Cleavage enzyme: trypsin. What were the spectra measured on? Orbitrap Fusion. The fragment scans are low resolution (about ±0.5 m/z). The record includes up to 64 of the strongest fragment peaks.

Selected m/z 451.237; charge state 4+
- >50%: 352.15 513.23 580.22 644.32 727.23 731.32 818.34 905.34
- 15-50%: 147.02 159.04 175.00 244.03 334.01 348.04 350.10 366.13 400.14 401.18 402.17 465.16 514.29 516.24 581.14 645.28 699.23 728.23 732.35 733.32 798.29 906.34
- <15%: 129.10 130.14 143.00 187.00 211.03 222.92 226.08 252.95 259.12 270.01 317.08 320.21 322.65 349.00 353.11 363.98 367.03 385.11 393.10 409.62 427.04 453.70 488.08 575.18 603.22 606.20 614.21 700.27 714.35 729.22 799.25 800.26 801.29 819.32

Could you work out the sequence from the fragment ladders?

From precursor m/z 451.237 and charge 4+, the neutral mass comes to 1800.919 Da.

The y-ion series, read from the C-terminus, with a start of 19.018 (water plus a proton):
y1 147.02: +128.00 = K/Q
y2 244.03: +97.01 = P
y3 400.14: +156.11 = R
y4 513.23: +113.09 = L/I
y5 644.32: +131.09 = M
y6 731.32: +87.00 = S
y7 818.34: +87.02 = S
y8 905.34: +87.00 = S
Delta mass, final y ion to intact peptide (MH+): 896.59 = unidentified residues

From the N-terminus, the b series, with one proton (1.007) as its origin:
b? 352.15: +351.14 = unidentified residues
b? 465.16: +113.01 = L/I
b? 580.22: +115.06 = D
b? 727.23: +147.01 = F
b? 798.29: +71.06 = A

The complement of y 905.34 lies 99.30 from b 798.29: V

What the steps support is [gap 351.14]LDFAVSSSMLRP(K/Q); they leave the rest open. L stands for leucine or isoleucine, which have the same mass.

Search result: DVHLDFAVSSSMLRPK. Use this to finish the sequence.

DVH weighs 351.154, for the gap of 351.14.
The peptide's calculated mass is 1800.919 Da.

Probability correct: 0.99
Ions assigned:
147.02	y1
244.03	y2
400.14	y3
513.23	y4
644.32	y5
322.65	y5^2
731.32	y6
366.13	y6^2
818.34	y7
409.62	y7^2
905.34	y8
453.70	y8^2
352.15	b3
465.16	b4
580.22	b5
727.23	b6
798.29	b7
226.08	y2-H2O
714.35	y6-NH3
334.01	b3-H2O
187.00	a2
699.23	a6
353.11	b3 isotope
581.14	b5 isotope
728.23	b6 isotope
732.35	y6 isotope
799.25	b7 isotope
819.32	y7 isotope
906.34	y8 isotope